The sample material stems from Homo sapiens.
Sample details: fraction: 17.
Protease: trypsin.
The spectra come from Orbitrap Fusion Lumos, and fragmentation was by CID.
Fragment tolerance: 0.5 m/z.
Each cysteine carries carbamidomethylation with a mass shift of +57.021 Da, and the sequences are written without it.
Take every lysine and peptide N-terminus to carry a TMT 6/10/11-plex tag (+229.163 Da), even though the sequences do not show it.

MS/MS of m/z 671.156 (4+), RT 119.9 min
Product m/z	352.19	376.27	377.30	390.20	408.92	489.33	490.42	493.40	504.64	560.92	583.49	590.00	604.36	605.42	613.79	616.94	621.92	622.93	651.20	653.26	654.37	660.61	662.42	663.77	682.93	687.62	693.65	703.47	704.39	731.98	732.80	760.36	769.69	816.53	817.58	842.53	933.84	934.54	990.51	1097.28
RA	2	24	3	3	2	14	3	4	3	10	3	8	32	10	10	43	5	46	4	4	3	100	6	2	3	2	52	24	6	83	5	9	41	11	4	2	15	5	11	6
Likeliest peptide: VAIEHLDKISDSVLVDIK
Posterior probability: 99%
Calculated mass: 2680.5984 Da
Intensity explained: 81%
Bonds covered: 8 of 17
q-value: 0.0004
Source protein: T-complex protein 1 subunit epsilon (CCT5, P48643)
Residues: 143-160
Precursor neutral mass: 2680.595 Da
Peak labels: 352.19 [y4^2] | 376.27 [y1] | 377.30 [y1 M+1] | 390.20 [b5^2] | 408.92 [y5^2] | 489.33 [y2] | 490.42 [y2 M+1] | 560.92 [b11^3] | 604.36 [y3] | 605.42 [y3 M+1] | 622.93 [b13^3] | 660.61 [b14^3] | 682.93 [b8^2] | 693.65 [b15^3] | 703.47 [y4] | 704.39 [y4 M+1] | 731.98 [b16^3] | 769.69 [b17^3] | 816.53 [y5] | 817.58 [y5 M+1] | 933.84 [b13^2] | 990.51 [b14^2 or b7-17] | 1097.28 [b16^2]